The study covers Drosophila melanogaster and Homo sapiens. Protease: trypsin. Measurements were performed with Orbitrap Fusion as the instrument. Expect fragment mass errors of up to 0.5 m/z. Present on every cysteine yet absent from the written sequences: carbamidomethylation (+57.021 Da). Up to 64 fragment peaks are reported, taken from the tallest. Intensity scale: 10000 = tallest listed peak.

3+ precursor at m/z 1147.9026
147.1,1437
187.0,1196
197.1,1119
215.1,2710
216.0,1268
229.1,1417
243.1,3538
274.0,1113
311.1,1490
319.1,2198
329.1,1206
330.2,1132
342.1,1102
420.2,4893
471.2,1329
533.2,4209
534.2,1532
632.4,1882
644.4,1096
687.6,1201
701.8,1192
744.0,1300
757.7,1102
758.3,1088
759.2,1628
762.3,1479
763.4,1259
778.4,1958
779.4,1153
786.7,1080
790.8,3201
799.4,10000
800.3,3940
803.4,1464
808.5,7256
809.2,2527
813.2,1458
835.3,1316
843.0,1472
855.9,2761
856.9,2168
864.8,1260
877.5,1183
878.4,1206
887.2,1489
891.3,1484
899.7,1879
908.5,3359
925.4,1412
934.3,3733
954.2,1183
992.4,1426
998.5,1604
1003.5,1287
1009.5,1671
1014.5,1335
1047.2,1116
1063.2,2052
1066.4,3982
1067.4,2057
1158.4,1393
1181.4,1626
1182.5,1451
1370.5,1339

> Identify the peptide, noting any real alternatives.
ELVETFTGHSGEINTISSVASTDGTEFVLTTAK 99%

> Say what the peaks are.
147.1: y1+, 215.1: a2+, 243.1: b2+, 319.1: y3+, 342.1: b3+, 420.2: y4+, 471.2: b4+, 533.2: y5+, 534.2: y5+ iso1, 632.4: y6+, 644.4: b12++, 757.7: b14++, 762.3: y7-NH3+, 808.5: b15++, 855.9: y25+++ or b16-H2O++, 864.8: b16++, 877.5: b8+, 891.3: y8-NH3+, 908.5: y8+ or b17++, 992.4: y9-NH3+ or b19-H2O++, 1009.5: y9+, 1014.5: b9+, 1066.4: y10+, 1067.4: y10+ iso1, 1158.4: b11+, 1181.4: y11+, 1182.5: y11+ iso1

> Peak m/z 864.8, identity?
What appears at m/z 864.8 is b16++, namely the first 16 residues (ELVETFTGHSGEINTI), charge 2+.